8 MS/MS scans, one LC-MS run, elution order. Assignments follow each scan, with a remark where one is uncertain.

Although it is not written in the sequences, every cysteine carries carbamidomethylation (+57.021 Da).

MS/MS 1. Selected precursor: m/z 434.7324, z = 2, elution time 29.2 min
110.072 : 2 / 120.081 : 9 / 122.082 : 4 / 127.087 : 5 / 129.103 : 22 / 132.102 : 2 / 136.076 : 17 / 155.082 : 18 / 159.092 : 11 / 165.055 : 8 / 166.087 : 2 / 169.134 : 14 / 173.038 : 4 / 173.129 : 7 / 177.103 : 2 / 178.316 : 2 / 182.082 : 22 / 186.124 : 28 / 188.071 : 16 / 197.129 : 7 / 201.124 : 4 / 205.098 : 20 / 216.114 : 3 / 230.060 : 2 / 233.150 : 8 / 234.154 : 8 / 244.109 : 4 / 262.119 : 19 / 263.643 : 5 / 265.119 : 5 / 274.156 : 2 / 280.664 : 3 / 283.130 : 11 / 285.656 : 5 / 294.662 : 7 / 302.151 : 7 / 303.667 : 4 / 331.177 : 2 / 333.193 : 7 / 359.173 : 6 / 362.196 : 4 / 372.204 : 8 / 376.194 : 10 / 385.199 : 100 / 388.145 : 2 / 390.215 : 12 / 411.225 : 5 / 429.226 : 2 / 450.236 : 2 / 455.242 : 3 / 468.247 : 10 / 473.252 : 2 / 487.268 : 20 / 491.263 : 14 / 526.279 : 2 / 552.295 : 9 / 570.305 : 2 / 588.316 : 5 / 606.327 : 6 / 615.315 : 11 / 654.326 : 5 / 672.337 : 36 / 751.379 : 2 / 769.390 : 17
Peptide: VPGFGKTY (0.99)
Chemical formula: C42H61N9O11 | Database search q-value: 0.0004 | Neutral mass: 867.450 Da
Assignments:
120.081 → Imm-F
127.087 → internal PG-CO
136.076 → Imm-Y
155.082 → internal PG
169.134 → a2
177.103 → internal GF-CO
182.082 → y1
186.124 → internal GK
197.129 → b2
205.098 → internal GF
262.119 → internal GFG
265.119 → y2-H2O
283.130 → y2
302.151 → internal PGF
333.193 → internal FGK
359.173 → internal PGFG
376.194 → y7-H2O²⁺
385.199 → y7²⁺
390.215 → internal GFGK
411.225 → y3
450.236 → y4-H2O
468.247 → y4
487.268 → internal PGFGK
588.316 → internal PGFGKT
615.315 → y5
654.326 → y6-H2O
672.337 → y6
751.379 → y7-H2O
769.390 → y7

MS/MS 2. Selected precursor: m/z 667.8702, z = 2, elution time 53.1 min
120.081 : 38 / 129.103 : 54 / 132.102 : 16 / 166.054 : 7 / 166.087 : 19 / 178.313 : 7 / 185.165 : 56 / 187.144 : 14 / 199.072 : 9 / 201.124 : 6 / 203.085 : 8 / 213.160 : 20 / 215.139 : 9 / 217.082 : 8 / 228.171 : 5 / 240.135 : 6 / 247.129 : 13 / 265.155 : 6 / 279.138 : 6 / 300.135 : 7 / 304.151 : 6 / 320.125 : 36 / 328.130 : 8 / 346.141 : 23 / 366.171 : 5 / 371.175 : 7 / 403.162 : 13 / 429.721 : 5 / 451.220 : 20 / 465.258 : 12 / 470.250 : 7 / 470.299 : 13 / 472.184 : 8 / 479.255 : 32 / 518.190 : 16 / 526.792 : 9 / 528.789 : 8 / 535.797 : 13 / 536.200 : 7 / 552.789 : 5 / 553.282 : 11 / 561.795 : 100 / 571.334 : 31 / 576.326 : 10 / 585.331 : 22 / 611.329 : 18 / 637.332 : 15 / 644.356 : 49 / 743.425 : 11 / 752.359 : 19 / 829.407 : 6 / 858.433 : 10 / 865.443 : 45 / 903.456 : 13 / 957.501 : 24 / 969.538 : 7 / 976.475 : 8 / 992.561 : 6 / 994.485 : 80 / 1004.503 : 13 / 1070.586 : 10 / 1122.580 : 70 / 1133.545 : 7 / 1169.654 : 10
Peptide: LVKELDRDTVF (0.99)
Chemical formula: C60H99N15O19 | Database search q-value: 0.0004 | Neutral mass: 1333.726 Da
Assignments:
120.081 → Imm-F
166.087 → y1
185.165 → a2
199.072 → internal DT-H2O
201.124 → internal TV
213.160 → b2
217.082 → internal DT
228.171 → internal VK
265.155 → y2
470.299 → b4
526.792 → b9-H2O²⁺
535.797 → b9²⁺
552.789 → y9-H2O²⁺
553.282 → y9-NH3²⁺
561.795 → y9²⁺
576.326 → b10-H2O²⁺
585.331 → b10²⁺
611.329 → y10²⁺
637.332 → y5
752.359 → y6
865.443 → y7
969.538 → b8
976.475 → y8-H2O
994.485 → y8
1070.586 → b9
1122.580 → y9
1169.654 → b10

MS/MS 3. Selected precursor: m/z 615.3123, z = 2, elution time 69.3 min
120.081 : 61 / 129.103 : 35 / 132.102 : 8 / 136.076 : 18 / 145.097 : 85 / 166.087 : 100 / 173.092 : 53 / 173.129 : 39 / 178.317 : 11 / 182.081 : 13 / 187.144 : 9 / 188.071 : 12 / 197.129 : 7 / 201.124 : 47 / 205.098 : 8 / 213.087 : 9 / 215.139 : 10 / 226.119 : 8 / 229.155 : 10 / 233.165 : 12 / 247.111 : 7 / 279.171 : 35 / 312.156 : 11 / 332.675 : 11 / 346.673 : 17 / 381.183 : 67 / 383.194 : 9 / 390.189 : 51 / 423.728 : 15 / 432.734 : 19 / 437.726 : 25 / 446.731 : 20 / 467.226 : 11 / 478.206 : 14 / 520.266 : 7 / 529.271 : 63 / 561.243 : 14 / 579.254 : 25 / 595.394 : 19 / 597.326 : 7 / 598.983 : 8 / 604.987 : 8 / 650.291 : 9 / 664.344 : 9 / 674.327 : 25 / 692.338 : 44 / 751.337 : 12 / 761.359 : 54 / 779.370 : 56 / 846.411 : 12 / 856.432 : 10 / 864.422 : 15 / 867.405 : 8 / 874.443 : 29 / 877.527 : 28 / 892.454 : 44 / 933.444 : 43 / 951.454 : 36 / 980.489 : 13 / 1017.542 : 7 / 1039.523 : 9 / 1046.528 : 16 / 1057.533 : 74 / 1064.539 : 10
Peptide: TAPQN(deam)HTISLF (0.80); else TAPQ(deam)NHTISLF (0.15)
Neutral mass: 1228.610 Da
Assignments (top candidate):
120.081 → Imm-F
145.097 → a2
166.087 → y1
173.092 → b2
173.129 → internal IS-CO
187.144 → internal TI-CO
197.129 → internal TI-H2O
201.124 → internal IS
215.139 → internal TI
226.119 → internal PQ
279.171 → y2
467.226 → b9-H2O²⁺
478.206 → internal PQN(deam)H
520.266 → y9-H2O²⁺
529.271 → y9²⁺
579.254 → internal PQN(deam)HT
650.291 → b6
692.338 → internal PQN(deam)HTI
751.337 → b7
846.411 → b8-H2O
864.422 → b8
933.444 → b9-H2O
951.454 → b9
1039.523 → y9-H2O
1046.528 → b10-H2O
1057.533 → y9
1064.539 → b10

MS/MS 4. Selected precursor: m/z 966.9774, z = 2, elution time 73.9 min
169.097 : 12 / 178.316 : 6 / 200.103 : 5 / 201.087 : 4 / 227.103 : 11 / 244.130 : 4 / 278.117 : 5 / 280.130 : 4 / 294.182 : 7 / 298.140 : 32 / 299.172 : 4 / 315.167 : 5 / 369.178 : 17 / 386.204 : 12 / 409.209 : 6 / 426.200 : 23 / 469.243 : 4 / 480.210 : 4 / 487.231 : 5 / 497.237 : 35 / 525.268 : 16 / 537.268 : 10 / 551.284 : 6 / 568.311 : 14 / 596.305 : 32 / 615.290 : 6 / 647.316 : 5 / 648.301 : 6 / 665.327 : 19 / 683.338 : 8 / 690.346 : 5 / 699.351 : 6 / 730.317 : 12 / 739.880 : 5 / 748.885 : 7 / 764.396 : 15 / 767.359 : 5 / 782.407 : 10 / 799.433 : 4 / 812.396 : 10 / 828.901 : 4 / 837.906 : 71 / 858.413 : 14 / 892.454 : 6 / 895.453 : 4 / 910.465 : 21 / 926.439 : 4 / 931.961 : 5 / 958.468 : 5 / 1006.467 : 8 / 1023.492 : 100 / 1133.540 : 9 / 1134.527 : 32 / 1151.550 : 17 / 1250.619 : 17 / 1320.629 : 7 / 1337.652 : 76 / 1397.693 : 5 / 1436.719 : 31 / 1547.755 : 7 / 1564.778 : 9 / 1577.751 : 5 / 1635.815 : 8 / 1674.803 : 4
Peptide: APEAQVSVQPNFQQDKF (0.99)
Chemical formula: C86H129N23O28 | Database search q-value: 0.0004 | Neutral mass: 1931.940 Da
Assignments:
169.097 → b2
200.103 → internal AQ
201.087 → internal EA
227.103 → internal PE
244.130 → internal DK
280.130 → b3-H2O
294.182 → y2
298.140 → b3
299.172 → internal AQV
315.167 → internal QVS
369.178 → b4
386.204 → internal AQVS
409.209 → y3
426.200 → internal PEAQ
469.243 → a5
480.210 → b5-NH3
487.231 → internal QPNF
497.237 → b5
525.268 → internal PEAQV
537.268 → y4
568.311 → a6
596.305 → b6
615.290 → internal PNFQQ
647.316 → y5-H2O
648.301 → y5-NH3
665.327 → y5
683.338 → b7
730.317 → internal PNFQQD
764.396 → b8-H2O
782.407 → b8
812.396 → y6
892.454 → b9-H2O
910.465 → b9
926.439 → y7
958.468 → p-NH3²⁺
1006.467 → y8-NH3
1023.492 → y8
1133.540 → y9-H2O
1134.527 → y9-NH3
1151.550 → y9
1250.619 → y10
1320.629 → y11-NH3
1337.652 → y11
1436.719 → y12
1547.755 → y13-NH3
1564.778 → y13
1635.815 → y14

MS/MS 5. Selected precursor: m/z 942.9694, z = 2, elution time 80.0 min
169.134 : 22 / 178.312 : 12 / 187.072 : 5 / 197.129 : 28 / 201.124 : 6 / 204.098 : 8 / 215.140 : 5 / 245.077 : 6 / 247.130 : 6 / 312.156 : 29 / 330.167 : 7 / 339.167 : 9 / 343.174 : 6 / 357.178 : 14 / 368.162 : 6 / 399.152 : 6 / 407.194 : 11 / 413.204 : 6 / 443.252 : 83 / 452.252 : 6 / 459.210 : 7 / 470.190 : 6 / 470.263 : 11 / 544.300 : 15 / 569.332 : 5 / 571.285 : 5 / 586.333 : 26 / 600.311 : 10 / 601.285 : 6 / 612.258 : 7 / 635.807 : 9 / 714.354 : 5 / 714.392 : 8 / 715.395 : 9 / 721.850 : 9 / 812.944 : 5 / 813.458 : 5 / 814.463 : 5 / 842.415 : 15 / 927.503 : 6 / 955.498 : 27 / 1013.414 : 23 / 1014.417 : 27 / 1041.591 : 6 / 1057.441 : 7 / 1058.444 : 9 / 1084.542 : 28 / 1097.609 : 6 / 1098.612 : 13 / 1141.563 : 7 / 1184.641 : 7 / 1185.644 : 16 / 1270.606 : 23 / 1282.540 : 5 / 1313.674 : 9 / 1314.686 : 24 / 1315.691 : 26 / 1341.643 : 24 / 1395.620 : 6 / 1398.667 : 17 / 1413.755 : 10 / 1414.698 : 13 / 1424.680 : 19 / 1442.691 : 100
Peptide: RADGTVNQIEGEATPVN(deam)L (0.95)
Chemical formula: C78H129N23O31 | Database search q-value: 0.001 | Neutral mass: 1883.924 Da
Assignments:
169.134 → internal PV-CO
187.072 → internal AD
197.129 → internal PV
201.124 → internal TV
247.130 → y2
312.156 → internal PVN(deam)
343.174 → b3
413.204 → internal TPVN(deam)
443.252 → y4
544.300 → y5
571.285 → b11²⁺
600.311 → b6
635.807 → b12²⁺
714.354 → b7
721.850 → b14²⁺
842.415 → b8
927.503 → a9
955.498 → b9
1084.542 → b10
1141.563 → b11
1270.606 → b12
1341.643 → b13
1414.698 → a14
1424.680 → b14-H2O
1442.691 → b14

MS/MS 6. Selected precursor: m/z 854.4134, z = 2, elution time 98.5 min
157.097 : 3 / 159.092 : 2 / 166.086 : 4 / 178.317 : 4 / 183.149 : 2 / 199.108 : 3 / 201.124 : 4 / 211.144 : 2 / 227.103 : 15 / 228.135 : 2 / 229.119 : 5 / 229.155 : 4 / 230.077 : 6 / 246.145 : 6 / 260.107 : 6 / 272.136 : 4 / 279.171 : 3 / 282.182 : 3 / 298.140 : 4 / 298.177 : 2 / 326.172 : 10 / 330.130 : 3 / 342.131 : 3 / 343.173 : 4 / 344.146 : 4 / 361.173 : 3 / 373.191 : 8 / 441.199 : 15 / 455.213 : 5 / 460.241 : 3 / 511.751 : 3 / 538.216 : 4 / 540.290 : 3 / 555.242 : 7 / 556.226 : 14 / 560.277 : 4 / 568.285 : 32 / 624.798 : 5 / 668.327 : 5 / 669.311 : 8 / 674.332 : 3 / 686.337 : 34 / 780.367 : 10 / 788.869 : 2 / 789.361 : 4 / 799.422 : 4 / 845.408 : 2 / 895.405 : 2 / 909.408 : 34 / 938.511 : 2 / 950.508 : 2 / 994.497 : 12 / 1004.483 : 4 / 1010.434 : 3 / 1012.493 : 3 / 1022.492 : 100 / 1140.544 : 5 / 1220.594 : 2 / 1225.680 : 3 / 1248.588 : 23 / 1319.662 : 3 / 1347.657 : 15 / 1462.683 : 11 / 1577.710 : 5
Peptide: N(deam)RAPQPDELPEVDNL (0.99)
Chemical formula: C72H114N20O28 | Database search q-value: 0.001 | Neutral mass: 1706.812 Da
Assignments:
183.149 → internal LP-CO
199.108 → internal PE-CO
211.144 → internal LP
227.103 → internal PE
228.135 → y2-H2O
229.119 → y2-NH3
230.077 → internal DN
246.145 → y2
272.136 → b2
326.172 → internal PEV
342.131 → internal PDE
343.173 → b3
344.146 → y3-NH3
361.173 → y3
441.199 → internal PEVD
455.213 → b8²⁺
460.241 → y4
511.751 → b9²⁺
540.290 → a5
555.242 → internal PEVDN
560.277 → b10²⁺
568.285 → b5
624.798 → b11²⁺
668.327 → y6-H2O
669.311 → y6-NH3
674.332 → b12²⁺
686.337 → y6
780.367 → b7
788.869 → b14²⁺
799.422 → y7
845.408 → p-H2O²⁺
909.408 → b8
994.497 → a9
1004.483 → b9-H2O
1022.492 → b9
1140.544 → y10
1220.594 → a11
1248.588 → b11
1319.662 → a12
1347.657 → b12
1462.683 → b13

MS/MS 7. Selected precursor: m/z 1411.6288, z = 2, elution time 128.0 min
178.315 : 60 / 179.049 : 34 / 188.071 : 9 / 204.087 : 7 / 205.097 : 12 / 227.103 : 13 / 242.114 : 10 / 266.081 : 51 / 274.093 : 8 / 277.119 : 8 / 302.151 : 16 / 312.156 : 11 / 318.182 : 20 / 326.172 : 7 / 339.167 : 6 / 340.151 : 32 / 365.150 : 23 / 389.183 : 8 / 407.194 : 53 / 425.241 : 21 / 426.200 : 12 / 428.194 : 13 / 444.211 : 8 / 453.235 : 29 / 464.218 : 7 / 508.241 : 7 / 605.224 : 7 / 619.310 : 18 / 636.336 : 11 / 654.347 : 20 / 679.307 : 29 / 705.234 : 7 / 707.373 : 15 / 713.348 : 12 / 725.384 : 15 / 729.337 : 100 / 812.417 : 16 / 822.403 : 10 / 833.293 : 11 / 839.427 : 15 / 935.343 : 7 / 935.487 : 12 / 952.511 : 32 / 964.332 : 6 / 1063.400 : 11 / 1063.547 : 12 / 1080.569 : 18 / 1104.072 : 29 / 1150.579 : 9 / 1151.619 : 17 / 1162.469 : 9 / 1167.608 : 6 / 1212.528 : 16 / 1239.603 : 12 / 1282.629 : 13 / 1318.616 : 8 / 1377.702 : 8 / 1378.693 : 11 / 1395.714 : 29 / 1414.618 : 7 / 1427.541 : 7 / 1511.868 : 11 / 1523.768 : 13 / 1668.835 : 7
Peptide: TGPTSPIANIQSDIGASENSDGDMVVSC (0.99)
Chemical formula: C113H184N32O48S2 | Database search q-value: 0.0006 | Neutral mass: 2821.243 Da
Assignments:
179.049 → y1
266.081 → y2
339.167 → b4-H2O
365.150 → y3
426.200 → b5-H2O
444.211 → b5
464.218 → y4
636.336 → b7-H2O
654.347 → b7
707.373 → b8-H2O
725.384 → b8
822.403 → b9-NH3
839.427 → b9
935.487 → b10-NH3
952.511 → b10
1063.547 → b11-NH3
1080.569 → b11
1150.579 → b12-NH3
1167.608 → b12
1282.629 → b13
1377.702 → b14-H2O
1378.693 → b14-NH3
1395.714 → b14
1427.541 → y14
1523.768 → b16

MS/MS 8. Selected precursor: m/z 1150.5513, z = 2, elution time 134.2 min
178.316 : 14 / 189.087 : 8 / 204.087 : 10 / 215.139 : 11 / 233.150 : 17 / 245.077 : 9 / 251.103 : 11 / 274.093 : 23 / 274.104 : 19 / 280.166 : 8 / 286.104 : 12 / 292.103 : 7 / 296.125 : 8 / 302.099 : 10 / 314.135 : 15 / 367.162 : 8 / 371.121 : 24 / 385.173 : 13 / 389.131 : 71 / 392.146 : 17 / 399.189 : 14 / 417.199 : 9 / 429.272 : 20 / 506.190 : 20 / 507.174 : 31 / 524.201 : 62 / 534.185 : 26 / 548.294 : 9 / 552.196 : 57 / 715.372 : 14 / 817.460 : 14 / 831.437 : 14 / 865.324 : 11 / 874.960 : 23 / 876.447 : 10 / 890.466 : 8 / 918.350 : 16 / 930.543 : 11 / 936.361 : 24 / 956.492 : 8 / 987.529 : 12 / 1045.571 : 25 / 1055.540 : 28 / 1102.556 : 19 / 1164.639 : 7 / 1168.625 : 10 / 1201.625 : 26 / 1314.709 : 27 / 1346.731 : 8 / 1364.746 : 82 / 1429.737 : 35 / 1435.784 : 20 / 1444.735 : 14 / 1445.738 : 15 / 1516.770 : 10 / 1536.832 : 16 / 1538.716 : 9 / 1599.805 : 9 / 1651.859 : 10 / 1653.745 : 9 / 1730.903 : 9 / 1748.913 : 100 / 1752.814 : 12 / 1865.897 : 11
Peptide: SGEDYPDTAPVIHGVDVIN(deam)STL (0.98)
Chemical formula: C100H154N24O38 | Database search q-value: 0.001 | Neutral mass: 2299.088 Da
Assignments:
189.087 → internal ST
215.139 → y2-H2O
233.150 → y2
245.077 → internal ED
274.104 → b3
296.125 → internal PDT-H2O
302.099 → internal GED
314.135 → internal PDT
371.121 → b4-H2O
385.173 → internal PDTA
389.131 → b4
417.199 → y4-H2O
524.201 → a5
534.185 → b5-H2O
548.294 → y5
552.196 → b5
865.324 → b8
874.960 → y17²⁺
918.350 → b9-H2O
936.361 → b9
956.492 → y18²⁺
1055.540 → y10
1168.625 → y11
1346.731 → y13-H2O
1364.746 → y13
1435.784 → y14
1536.832 → y15
1538.716 → b15
1651.859 → y16
1653.745 → b16
1730.903 → y17-H2O
1748.913 → y17
1752.814 → b17
1865.897 → b18

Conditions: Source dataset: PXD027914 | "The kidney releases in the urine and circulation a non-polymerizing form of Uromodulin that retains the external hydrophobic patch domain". The sample was taken from Homo sapiens. Immunoprecipitation with anti-THP+EHP antibody; urea denaturation, TCEP reduction, chloroacetamide alkylation, PNGase F deglycosylation, trypsin/LysC or chymotrypsin digestion, C18 cleanup; Orbitrap Fusion Lumos (CID or EThcD) or Exploris 480 with FAIMS. Experimental condition: method: Orbitrap Fusion Lumos, chymotrypsin digest, EThcD. Protease: chymotrypsin. Precursor fragmentation: HCD.